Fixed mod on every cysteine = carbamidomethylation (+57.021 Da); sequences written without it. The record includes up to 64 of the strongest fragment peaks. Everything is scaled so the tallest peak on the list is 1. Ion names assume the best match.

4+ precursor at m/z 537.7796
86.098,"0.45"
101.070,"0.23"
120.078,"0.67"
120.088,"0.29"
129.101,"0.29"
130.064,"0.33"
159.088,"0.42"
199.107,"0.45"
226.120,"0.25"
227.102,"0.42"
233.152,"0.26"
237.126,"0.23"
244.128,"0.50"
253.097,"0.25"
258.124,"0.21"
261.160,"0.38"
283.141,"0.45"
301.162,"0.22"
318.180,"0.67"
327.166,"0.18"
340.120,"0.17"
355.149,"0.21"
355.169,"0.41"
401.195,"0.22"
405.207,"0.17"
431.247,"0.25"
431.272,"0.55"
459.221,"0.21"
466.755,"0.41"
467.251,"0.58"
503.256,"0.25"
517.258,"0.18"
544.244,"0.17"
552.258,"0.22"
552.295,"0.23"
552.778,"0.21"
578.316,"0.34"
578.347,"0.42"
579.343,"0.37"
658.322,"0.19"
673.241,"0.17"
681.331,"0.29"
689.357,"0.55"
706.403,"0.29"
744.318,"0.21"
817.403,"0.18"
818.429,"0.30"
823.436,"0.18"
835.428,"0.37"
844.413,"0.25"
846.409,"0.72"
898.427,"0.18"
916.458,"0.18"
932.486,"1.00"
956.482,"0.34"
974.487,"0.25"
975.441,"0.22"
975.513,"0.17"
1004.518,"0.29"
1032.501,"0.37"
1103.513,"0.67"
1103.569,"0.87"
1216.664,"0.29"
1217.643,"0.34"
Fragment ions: {"y3": 318.180, "y7": 835.428, "y8": 932.486, "b2": 261.160, "b7": 846.409, "b8": 1032.501, "b9": 1103.513, "y1-H2O": 129.101, "y2-NH3": 244.128, "y6-NH3": 689.357, "y14-H2O++": 817.403, "b6-H2O": 681.331, "immonium L/I": 86.098, "immonium Q": 101.070}
Interpretation: FLVHDSFWALPEQFLGNK, 90%
Precursor error: +2.5 ppm
Bond coverage: 7 of 17
Source protein: Basement membrane-specific heparan sulfate proteoglycan core protein (HSPG2, P98160)
Residues: 589-606

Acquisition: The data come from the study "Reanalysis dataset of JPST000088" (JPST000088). The material is from Homo sapiens. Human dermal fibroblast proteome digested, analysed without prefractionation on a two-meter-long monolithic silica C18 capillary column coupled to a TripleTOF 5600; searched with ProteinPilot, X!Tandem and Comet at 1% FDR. The protein sample was treated with trypsin for digestion. Acquisition instrument: TripleTOF 5600.